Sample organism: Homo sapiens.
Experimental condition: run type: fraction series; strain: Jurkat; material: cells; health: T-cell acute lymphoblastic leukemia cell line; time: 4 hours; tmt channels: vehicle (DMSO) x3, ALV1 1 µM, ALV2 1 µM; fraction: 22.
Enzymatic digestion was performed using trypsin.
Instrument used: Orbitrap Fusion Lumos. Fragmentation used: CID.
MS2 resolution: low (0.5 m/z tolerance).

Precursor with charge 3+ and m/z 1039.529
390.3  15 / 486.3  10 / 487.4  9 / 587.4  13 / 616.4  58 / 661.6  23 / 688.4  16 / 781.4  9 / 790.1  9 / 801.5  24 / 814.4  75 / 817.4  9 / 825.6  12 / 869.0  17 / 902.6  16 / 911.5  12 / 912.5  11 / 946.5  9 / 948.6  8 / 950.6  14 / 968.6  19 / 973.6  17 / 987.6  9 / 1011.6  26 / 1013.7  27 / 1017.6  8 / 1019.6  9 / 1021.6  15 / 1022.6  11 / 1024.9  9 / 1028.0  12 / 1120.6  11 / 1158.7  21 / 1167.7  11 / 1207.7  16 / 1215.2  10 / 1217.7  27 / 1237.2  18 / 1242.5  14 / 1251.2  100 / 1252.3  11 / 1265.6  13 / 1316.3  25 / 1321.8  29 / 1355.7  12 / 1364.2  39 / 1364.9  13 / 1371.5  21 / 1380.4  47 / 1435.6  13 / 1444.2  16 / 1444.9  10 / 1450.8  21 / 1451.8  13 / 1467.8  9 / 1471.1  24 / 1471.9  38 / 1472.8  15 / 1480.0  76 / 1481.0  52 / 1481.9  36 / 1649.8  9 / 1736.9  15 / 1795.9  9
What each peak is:
y3 390.3
y5 616.4
y6 973.6
y7 1120.6
y8 1207.7
y9 1321.8
y9++ 661.6
y10 1450.8
y11++ 790.1
y12 1649.8
y12++ 825.6
y13 1736.9
y13++ 869.0
y14++ 950.6
y17++ 1158.7
y18++ 1215.2
y19++ 1265.6
y20++ 1316.3
y21++ 1380.4
b2 486.3
b3 587.4
b4 688.4
b5 801.5
b6 902.6
b8 1217.7
b10 1467.8
b13 1795.9
b17++ 1251.2
b19++ 1364.2
b21++ 1471.9
b7-H2O 1013.7
b14-H2O++ 946.5
y10 M+1 1451.8
Candidate: (tmt)-QQTTLTEWYSAQENSFK(tmt)PESQR (99%)
Backbone bonds with an ion: 18 of 21
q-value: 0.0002
Taxon: Homo sapiens
Order taken from the database: E7-W8, P18-E19, S20-Q21